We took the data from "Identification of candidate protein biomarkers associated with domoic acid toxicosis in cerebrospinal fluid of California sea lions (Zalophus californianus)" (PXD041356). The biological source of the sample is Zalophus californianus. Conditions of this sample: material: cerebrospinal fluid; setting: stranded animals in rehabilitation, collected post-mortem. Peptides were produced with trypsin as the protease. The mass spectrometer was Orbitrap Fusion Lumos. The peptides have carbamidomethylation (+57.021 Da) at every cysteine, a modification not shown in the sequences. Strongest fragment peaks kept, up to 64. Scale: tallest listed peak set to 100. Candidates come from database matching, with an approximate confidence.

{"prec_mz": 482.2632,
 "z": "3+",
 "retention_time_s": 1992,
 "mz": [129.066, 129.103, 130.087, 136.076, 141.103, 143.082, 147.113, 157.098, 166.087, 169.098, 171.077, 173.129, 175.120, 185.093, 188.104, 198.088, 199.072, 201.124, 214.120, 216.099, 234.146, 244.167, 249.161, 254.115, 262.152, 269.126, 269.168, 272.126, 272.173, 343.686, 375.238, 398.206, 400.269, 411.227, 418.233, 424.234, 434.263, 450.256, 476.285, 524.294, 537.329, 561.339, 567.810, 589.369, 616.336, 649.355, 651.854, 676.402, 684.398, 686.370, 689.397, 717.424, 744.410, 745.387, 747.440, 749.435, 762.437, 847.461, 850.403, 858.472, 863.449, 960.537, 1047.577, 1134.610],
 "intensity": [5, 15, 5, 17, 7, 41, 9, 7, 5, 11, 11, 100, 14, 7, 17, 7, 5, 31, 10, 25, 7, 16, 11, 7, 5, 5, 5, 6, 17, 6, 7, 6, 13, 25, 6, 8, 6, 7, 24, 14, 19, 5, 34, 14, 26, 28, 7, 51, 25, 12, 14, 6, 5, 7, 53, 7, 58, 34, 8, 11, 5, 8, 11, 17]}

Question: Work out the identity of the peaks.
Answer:
m/z 175.120: y1 +R
m/z 272.173: y2 +P
m/z 400.269: y3 +K
m/z 537.329: y4 +H
m/z 269.168: y4(2+)
m/z 684.398: y5 +F
m/z 847.461: y6 +Y
m/z 424.234: y6(2+)
m/z 960.537: y7 +I
m/z 1047.577: y8 +S
m/z 524.294: y8(2+)
m/z 1134.610: y9 +S
m/z 567.810: y9(2+)
m/z 616.336: y10(2+) +P
m/z 411.227: y10(3+)
m/z 651.854: y11(2+) +A
m/z 143.082: b2 +AA
m/z 214.120: b3 +A
m/z 398.206: b5 +PS
m/z 254.115: internal PSS-18
m/z 272.126: internal PSS
m/z 136.076: imm. Y

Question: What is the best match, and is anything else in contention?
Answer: AAAPSSIYFHKPR
Estimated probability: 0.99